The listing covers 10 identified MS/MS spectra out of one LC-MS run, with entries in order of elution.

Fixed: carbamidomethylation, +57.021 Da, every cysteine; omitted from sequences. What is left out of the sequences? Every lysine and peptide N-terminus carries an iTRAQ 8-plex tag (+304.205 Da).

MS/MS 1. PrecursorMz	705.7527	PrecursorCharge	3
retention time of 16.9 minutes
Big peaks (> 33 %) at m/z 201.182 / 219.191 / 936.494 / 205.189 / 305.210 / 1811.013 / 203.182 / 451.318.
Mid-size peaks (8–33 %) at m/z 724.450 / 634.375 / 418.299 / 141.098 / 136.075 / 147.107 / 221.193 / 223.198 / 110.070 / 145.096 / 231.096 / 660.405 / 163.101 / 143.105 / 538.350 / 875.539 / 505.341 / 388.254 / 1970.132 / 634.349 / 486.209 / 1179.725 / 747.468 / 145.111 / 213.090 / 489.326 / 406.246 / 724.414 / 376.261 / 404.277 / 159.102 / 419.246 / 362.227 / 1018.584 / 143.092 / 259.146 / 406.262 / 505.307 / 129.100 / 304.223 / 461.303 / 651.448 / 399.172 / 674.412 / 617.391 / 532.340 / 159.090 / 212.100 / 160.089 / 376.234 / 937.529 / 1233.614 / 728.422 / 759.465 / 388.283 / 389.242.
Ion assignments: 936.494 = y5; 451.318 = y1; 634.375 = b3; 538.350 = y2; 747.468 = b4; 406.262 = b1; 159.090 = Imm-W
Proposed peptide: TVELKPDWSK (probable, 90%)
Modified residues: only the fixed ones
Bonds covered: 6 of 9
Residues whose order the peaks leave open: V2-E3, P6-W8

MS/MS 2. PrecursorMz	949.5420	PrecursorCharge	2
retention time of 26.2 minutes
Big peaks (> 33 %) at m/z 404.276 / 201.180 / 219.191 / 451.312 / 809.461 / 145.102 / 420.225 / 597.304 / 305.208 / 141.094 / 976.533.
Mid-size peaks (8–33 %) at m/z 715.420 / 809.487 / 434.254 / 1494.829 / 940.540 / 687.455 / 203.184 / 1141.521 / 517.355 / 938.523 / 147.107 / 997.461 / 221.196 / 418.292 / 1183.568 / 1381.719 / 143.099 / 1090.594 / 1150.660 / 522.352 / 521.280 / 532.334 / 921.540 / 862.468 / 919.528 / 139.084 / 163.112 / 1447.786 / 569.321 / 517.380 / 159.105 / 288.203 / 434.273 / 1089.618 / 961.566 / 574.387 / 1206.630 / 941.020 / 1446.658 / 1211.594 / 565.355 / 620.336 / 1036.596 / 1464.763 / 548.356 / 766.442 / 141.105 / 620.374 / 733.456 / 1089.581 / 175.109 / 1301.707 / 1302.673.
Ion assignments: 451.312 = y1; 305.208 = intact tag; 976.533 = b7; 715.420 = b4-H2O; 809.487 = y4; 940.540 = prec-H2O^2; 521.280 = b2; 862.468 = b5; 1447.786 = b11; 1089.618 = b8; 941.020 = prec-NH3^2; 565.355 = y2; 1036.596 = y7
Proposed peptide: DTVLEGGIPFNK (secure, 99%)
Modified residues: only the fixed ones
Bonds covered: 6 of 11
Residues whose order the peaks leave open: D1-T2, V3-E5, P9-F10

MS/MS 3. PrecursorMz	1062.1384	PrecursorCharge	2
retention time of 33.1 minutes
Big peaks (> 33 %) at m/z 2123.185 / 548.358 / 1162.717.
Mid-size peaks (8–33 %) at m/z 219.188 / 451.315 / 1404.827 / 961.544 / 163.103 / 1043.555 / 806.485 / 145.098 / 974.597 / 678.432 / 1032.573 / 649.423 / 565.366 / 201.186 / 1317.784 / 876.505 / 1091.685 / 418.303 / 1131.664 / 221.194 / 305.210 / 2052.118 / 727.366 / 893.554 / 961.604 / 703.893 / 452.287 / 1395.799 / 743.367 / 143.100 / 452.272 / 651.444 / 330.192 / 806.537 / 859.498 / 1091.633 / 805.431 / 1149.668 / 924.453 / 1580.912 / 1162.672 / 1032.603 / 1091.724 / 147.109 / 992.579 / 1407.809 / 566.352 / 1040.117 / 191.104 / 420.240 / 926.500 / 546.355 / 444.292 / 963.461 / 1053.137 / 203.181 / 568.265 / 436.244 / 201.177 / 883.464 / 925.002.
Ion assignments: 1162.717 = b8; 451.315 = y1; 961.544 = y7; 974.597 = b6-H2O; 649.423 = y3; 565.366 = b2; 1317.784 = y11; 876.505 = b5-NH3; 1091.685 = b7; 1131.664 = y9; 893.554 = b5; 452.287 = b1; 1032.603 = y8; 1053.137 = prec-H2O^2
Proposed peptide: FLLQSVVAPSGATPK (secure, 99%)
Modified residues: only the fixed ones
Bonds covered: 9 of 14
Residues whose order the peaks leave open: L3-Q4, P9-A12, T13-P14

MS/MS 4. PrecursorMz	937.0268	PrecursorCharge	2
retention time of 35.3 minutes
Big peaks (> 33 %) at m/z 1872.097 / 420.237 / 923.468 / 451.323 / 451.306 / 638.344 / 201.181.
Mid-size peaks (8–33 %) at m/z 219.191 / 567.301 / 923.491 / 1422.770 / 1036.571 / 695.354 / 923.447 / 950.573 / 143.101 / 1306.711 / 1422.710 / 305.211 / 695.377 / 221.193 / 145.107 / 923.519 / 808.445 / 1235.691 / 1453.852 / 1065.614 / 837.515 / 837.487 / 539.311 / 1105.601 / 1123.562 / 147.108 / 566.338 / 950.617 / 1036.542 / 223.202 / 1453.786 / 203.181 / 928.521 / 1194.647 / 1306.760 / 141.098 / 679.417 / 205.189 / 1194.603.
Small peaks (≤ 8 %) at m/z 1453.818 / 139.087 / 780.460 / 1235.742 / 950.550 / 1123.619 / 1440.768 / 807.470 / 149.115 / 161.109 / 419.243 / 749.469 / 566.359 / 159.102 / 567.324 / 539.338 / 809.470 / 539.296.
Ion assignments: 420.237 = b1; 923.468 = b6; 451.323 = y1; 638.344 = b3; 567.301 = b2; 1422.770 = b11; 1036.571 = b7; 950.573 = y6; 305.211 = intact tag; 695.377 = b4; 808.445 = b5; 1235.691 = y9; 1065.614 = y7; 837.487 = y5; 539.311 = a2; 1105.601 = b8-H2O; 566.338 = y2; 928.521 = prec-NH3^2; 1194.647 = b9; 1306.760 = y10; 679.417 = y3; 1453.818 = y11
Proposed peptide: DFAGLDISALDK (secure, 99%)
Modified residues: only the fixed ones
Bonds covered: 10 of 11
Residues whose order the peaks leave open: S8-A9

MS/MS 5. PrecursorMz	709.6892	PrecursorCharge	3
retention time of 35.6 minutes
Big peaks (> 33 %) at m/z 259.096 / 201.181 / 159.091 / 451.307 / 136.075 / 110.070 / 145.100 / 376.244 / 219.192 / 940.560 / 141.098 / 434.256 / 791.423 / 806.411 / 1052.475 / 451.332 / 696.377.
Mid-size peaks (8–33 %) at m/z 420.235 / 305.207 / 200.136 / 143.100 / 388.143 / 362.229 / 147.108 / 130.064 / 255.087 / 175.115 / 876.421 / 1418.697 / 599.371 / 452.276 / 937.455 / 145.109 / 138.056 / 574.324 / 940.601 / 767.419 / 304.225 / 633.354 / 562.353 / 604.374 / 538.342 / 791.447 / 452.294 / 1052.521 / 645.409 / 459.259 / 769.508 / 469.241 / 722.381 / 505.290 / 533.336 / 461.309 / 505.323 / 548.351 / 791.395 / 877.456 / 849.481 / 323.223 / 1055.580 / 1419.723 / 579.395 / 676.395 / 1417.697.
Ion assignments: 159.091 = Imm-W; 376.244 = b1; 791.423 = b5; 806.411 = y6; 876.421 = y14^2; 937.455 = y7; 469.241 = y7^2; 676.395 = b4; 1417.697 = b10-NH3
Proposed peptide: ATAQDWVNMINEFQR (probable, 90%)
Modified residues: only the fixed ones
Bonds covered: 5 of 14
Organism: Arachis hypogaea
Residues whose order the peaks leave open: T2-Q4, W6-N8, I10-R15

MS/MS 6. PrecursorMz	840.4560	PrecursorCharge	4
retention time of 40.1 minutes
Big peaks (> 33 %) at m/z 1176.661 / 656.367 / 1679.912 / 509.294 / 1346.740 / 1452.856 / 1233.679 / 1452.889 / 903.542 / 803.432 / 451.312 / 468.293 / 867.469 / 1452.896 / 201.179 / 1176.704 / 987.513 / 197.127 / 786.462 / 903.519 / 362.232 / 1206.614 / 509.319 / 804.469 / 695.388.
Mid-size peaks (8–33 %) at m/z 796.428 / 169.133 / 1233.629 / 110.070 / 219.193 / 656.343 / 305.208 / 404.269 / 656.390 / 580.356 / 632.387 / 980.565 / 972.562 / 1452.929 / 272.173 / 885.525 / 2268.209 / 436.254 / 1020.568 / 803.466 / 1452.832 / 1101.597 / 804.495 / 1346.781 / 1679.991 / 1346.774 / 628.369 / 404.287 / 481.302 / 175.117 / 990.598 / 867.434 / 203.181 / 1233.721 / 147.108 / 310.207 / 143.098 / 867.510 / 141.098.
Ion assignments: 656.367 = b3; 1679.912 = prec^2; 509.294 = b2; 1452.889 = y10; 803.432 = b4; 468.293 = y4; 987.513 = b6-H2O; 786.462 = y11-H2O^2; 362.232 = b1; 1206.614 = b9; 110.070 = Imm-H; 272.173 = y2; 1020.568 = y15^2; 628.369 = a3; 481.302 = a2; 175.117 = y1
Proposed peptide: GFFFTTSGGLSSFEHPLNEVKPVPR (probable, 90%)
Modified residues: only the fixed ones
Bonds covered: 10 of 24
Organism: Arachis hypogaea
Residues whose order the peaks leave open: T5-G9, S11-H15, P16-K21, P22-V23

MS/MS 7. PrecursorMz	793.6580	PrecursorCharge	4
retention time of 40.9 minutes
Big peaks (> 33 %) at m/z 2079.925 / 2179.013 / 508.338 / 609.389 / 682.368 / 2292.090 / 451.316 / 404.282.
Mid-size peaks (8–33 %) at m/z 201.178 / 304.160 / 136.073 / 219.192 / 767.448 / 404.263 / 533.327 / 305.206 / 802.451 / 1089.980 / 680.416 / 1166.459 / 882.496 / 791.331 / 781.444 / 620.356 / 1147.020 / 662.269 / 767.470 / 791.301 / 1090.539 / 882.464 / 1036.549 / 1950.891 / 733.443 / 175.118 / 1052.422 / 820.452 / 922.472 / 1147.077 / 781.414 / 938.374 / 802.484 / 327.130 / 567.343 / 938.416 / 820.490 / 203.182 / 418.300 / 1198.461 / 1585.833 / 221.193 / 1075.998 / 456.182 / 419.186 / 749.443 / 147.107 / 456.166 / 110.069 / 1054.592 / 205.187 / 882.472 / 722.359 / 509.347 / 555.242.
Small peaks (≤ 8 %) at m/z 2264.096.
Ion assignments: 2079.925 = b16; 2179.013 = b17; 508.338 = y2; 609.389 = y3; 682.368 = b3; 2292.090 = b18; 451.316 = y1; 404.282 = b1; 136.073 = Imm-Y; 767.448 = y5; 1089.980 = b17^2; 680.416 = y4; 882.496 = b5; 781.444 = b4; 1950.891 = b15; 327.130 = int(PGGD); 567.343 = b2; 749.443 = y5-H2O; 110.069 = Imm-H; 555.242 = int(PGGDEV); 2264.096 = a18
Proposed peptide: VYDVTPFMDDHPGGDEVLLSATGK (secure, 99%)
Modified residues: only the fixed ones
Bonds covered: 14 of 23
Organism: Arachis hypogaea
Residues whose order the peaks leave open: P6-D15

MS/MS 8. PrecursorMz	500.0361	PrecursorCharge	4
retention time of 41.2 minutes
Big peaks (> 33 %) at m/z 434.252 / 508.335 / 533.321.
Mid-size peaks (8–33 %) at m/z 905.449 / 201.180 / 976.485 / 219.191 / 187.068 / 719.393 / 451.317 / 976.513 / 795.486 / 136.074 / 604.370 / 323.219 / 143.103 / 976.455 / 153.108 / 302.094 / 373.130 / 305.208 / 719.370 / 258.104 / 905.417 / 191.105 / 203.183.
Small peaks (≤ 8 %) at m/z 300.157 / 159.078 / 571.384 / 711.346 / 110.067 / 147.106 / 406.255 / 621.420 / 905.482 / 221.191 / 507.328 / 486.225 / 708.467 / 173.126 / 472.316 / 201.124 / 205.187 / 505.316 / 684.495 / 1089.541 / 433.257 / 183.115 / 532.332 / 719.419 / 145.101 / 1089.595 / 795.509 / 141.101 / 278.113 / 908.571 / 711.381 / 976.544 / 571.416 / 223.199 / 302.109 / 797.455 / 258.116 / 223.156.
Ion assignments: 434.252 = b1; 508.335 = y2; 533.321 = b2; 905.449 = b6; 976.485 = b7; 719.393 = b4; 451.317 = y1; 795.486 = y5; 300.157 = int(DAL); 406.255 = a1; 621.420 = y3; 201.124 = int(IS); 908.571 = y6
Proposed peptide: EVADADALISSLGK (secure, 99%)
Modified residues: only the fixed ones
Bonds covered: 10 of 13
Residues whose order the peaks leave open: A3-D4, A5-D6

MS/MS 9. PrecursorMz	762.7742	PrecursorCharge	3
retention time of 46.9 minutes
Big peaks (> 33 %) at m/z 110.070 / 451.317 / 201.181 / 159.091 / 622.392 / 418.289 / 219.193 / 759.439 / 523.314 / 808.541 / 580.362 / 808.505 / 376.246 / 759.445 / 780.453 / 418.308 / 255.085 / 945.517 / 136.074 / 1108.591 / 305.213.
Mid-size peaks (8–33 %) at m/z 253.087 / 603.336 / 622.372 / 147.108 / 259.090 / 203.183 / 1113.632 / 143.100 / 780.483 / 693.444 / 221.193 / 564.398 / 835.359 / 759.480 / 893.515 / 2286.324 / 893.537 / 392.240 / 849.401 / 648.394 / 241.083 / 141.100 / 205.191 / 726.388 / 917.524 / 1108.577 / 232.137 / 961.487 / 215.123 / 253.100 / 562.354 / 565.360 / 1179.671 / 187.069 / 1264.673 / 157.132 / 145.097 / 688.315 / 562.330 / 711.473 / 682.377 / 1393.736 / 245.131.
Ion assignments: 110.070 = Imm-H; 451.317 = y1; 418.289 = b1; 780.453 = b4; 136.074 = Imm-Y; 305.213 = intact tag; 1113.632 = b7; 564.398 = y2; 893.537 = b5; 648.394 = b3-H2O; 565.360 = b2; 711.473 = y3; 682.377 = b9^2
Proposed peptide: IFTNLYGLHDPFLK (secure, 99%)
Modified residues: only the fixed ones
Bonds covered: 9 of 13
Organism: Arachis hypogaea
Residues whose order the peaks leave open: T3-N4, Y6-G7, L8-H9, D10-P11
Looks chimeric with: AFVHWYVGEGMEEGEFSEAREDLAALEK, 5+, precursor 762.38. Ions: 523.314 = b2; 580.362 = y2; 693.444 = y3; 759.445 = b4; 945.517 = b5; 1108.577 = b6; 1264.673 = b8

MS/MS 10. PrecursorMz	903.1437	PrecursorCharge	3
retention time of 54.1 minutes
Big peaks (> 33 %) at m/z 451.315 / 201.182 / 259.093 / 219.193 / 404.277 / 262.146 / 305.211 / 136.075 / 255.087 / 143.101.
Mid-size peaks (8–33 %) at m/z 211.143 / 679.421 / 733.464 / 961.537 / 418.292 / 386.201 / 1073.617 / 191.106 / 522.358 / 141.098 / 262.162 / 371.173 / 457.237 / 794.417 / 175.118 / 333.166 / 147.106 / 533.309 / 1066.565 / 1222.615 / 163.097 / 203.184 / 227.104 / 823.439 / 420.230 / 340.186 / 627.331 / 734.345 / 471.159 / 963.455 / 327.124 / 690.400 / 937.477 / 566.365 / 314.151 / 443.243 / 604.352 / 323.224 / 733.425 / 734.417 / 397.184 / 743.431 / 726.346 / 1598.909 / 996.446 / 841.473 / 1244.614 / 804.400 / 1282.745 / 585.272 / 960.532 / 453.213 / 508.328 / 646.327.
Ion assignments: 262.146 = y2; 305.211 = intact tag; 418.292 = b1; 175.118 = y1; 1222.615 = y10; 734.345 = y6; 734.417 = b7-H2O^2; 743.431 = b7^2; 1598.909 = b8; 996.446 = y8
Proposed peptide: ITKEEFELIFDELDDSR (probable, 90%)
Modified residues: only the fixed ones
Bonds covered: 7 of 16
Residues whose order the peaks leave open: T2-E7, F10-D11, E12-D15

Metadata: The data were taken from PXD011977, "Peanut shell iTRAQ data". Sample species: Arachis hypogaea. Recorded for this sample: run type: fraction series; material: shell; extract: high-pH reversed-phase peptide fraction; itraq channels: mixed treatment conditions. Protein cleavage by trypsin. The measurements were made on TripleTOF 5600.